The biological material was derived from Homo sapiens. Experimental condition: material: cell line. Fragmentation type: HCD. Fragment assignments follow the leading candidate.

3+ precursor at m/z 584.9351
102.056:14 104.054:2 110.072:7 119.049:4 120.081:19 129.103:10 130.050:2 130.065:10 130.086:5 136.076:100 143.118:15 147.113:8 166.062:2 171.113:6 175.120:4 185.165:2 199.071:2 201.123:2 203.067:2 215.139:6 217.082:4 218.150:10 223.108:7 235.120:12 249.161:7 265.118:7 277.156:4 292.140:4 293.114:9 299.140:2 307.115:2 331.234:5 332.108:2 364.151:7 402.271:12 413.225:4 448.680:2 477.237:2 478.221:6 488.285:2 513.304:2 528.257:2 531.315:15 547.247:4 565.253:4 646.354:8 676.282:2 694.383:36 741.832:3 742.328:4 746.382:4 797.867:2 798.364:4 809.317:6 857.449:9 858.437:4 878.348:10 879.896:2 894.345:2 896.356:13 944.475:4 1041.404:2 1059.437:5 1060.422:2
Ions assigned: {"147.113": "y(1) +K", "218.150": "y(2) +A", "331.234": "y(3) +L", "402.271": "y(4) +A", "531.315": "y(5) +E", "694.383": "y(6) +Y", "857.449": "y(7) +Y", "944.475": "y(8) +S", "235.120": "b(2) +PH", "292.140": "b(3) +G", "478.221": "b(4) +W", "565.253": "b(5) +S", "809.317": "b(7) +ED", "896.356": "b(8) +S", "448.680": "b(8)++", "129.103": "y(1)-H2O", "130.086": "y(1)-NH3", "201.123": "y(2)-NH3", "513.304": "y(5)-H2O", "547.247": "b(5)-H2O", "676.282": "b(6)-H2O", "878.348": "b(8)-H2O", "1041.404": "b(9)-H2O", "199.071": "int SE-H2O", "203.067": "int DS", "217.082": "int SE", "265.118": "int YE-CO", "293.114": "int YE", "332.108": "int SED", "364.151": "int YEA", "477.237": "int YEAL", "102.056": "E immonium", "110.072": "H immonium", "136.076": "Y immonium"}
ID: PHGWSEDSYYEALAK (prob. 0.99)
Modified residues: none; Elemental formula: C80H109N19O26; Monoisotopic mass: 1751.7791 Da; Precursor error: +2.5 ppm; Explained intensity: 71%; Bonds covered: 12 of 14